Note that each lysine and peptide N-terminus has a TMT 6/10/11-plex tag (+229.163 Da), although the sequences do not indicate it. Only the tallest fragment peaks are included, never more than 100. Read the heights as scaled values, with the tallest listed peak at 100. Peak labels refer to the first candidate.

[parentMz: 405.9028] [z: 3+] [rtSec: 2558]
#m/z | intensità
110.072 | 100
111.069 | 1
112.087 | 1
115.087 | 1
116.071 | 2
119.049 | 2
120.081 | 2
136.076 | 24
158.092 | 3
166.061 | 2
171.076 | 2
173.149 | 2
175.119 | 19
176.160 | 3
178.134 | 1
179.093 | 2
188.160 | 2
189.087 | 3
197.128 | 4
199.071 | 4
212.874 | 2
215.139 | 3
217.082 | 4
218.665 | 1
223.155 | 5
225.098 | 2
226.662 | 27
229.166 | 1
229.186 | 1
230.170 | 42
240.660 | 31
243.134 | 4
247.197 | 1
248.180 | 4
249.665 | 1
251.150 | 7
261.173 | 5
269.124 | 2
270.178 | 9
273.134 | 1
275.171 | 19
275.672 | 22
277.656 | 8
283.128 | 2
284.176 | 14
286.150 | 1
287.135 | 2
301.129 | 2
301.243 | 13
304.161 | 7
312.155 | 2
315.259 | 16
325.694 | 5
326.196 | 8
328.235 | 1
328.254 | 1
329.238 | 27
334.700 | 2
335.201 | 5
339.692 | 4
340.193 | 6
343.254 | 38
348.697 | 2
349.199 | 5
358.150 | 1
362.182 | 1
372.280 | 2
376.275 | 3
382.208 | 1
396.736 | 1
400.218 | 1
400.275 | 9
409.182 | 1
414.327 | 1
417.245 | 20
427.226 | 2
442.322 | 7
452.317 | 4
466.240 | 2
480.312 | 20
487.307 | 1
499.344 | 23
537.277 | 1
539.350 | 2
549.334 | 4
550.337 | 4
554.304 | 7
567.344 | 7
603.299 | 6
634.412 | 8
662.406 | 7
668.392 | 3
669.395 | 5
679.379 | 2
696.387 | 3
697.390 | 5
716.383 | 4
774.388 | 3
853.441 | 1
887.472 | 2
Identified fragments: imm H at 110.07, whole tag at 230.17, b1 at 329.24, imm Y at 136.08, b3 at 499.34, y3 at 417.25, y1 at 175.12, a1 at 301.24, a4 at 634.41, y4 2+ at 277.66, b2 at 442.32, y4 at 554.30, y2 at 304.16, b4 at 662.41, y1-NH3 at 158.09, y6 at 774.39, y2-NH3 at 287.14, y7 at 887.47, imm R-NH3 at 112.09, GYH internal at 358.15, y3-NH3 at 400.22, a2 at 414.33, y2-H2O at 286.15, y4-NH3 at 537.28
Candidate sequences:
1. VIGYHLER, firm, 99%
Molecular formula: C53[13C]4H91N14[15N]O14
Error: -8.9 ppm
Matched intensity: 46%
Bonds covered: 7 of 7
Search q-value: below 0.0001
Protein match: Titin (TTN, A0A5F5PKC5)
Location: 23262-23269
Measured neutral mass: 1214.687 Da
Residues whose order the peaks leave open: none

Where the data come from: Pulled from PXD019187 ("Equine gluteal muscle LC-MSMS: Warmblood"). Sample: Equus caballus. Peptides were produced with trypsin as the protease. Data acquired on Q Exactive HF.